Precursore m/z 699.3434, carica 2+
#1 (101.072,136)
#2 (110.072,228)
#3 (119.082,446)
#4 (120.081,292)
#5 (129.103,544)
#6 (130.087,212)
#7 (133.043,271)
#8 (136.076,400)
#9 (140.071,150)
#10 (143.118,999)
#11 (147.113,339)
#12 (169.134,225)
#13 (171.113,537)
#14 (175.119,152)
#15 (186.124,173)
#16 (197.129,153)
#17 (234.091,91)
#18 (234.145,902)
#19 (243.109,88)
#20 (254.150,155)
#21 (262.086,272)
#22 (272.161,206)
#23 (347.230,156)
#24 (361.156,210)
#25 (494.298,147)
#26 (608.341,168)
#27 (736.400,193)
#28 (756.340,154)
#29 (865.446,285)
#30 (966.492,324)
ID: GLTC[Carbamidomethyl]TEQNFISK, probability 99%
Chemical formula: C59H96N16O21S; Calculated mass: 1396.6657 Da; Matched intensity: 73%; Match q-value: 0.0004; Measured neutral mass: 1396.672 Da; Peptide ends: one end was not made by the enzyme; Order taken from the database: G1-L2
Fragment ions: 143.118 is a2+ | 234.145 is y2+ | 129.103 is y1-H2O+ | 171.113 is b2+ | 147.113 is y1+ | 966.492 is y8+ | 120.081 is immonium F | 865.446 is y7+ | 262.086 is int(TC[Carbamidomethyl]) | 133.043 is immonium C(cam) | 130.087 is y1-NH3+ | 272.161 is b3+ | 736.400 is y6+ | 608.341 is y5+ | 347.230 is y3+ | 254.150 is b3-H2O+ | 494.298 is y4+ | 101.072 is immonium Q | 234.091 is int(TC[Carbamidomethyl]-CO) | 243.109 is int(QN)

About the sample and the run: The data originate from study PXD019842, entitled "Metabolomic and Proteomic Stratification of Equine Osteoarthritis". In terms of species, the sample is from Equus caballus. Experimental condition: material: synovial fluid; extract: ProteoMiner depleted. Proteins were proteolysed with trypsin. Instrument: Q Exactive.